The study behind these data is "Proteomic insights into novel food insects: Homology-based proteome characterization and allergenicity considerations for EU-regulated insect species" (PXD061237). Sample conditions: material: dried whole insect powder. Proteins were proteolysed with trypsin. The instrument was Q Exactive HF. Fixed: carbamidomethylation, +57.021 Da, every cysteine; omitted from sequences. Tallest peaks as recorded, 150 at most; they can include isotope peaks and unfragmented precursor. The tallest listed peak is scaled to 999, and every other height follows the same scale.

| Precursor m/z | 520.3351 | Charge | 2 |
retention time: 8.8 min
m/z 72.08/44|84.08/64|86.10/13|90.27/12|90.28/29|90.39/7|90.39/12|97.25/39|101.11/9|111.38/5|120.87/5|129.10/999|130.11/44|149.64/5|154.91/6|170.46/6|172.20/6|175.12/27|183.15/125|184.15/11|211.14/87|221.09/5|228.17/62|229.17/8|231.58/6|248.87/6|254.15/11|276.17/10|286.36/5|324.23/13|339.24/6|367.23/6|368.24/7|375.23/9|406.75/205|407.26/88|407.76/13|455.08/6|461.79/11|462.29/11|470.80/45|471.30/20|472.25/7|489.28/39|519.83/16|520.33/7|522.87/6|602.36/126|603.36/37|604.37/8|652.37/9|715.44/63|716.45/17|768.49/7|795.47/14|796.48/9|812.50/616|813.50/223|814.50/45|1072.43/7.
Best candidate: VKPLLNVTR
Estimated probability: 0.99
Modified residues: none; Chemical formula: C47H86N14O12; Share of listed intensity explained: 57%; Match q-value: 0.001
Ions assigned: y7 at 812.50; y7 isotope at 813.50; y7++ at 406.75; y5 at 602.36; y7++ isotope at 407.26; b2-NH3 at 211.14; immonium K-NH3 at 84.08; y6 at 715.44; b2 at 228.17; y7 2nd isotope at 814.50; y8++ at 470.80; immonium V at 72.08; y4 at 489.28; y5 isotope at 603.36; y1 at 175.12; y8++ isotope at 471.30; y6 isotope at 716.45; y7-NH3 at 795.47; internal-PLL at 324.23; immonium L/I at 86.10; y7++ 2nd isotope at 407.76; y8-H2O++ at 461.79; y8-NH3++ at 462.29; y2 at 276.17; y3 at 375.23; immonium K at 101.11; b2 isotope at 229.17; y5 2nd isotope at 604.37; y4-NH3 at 472.25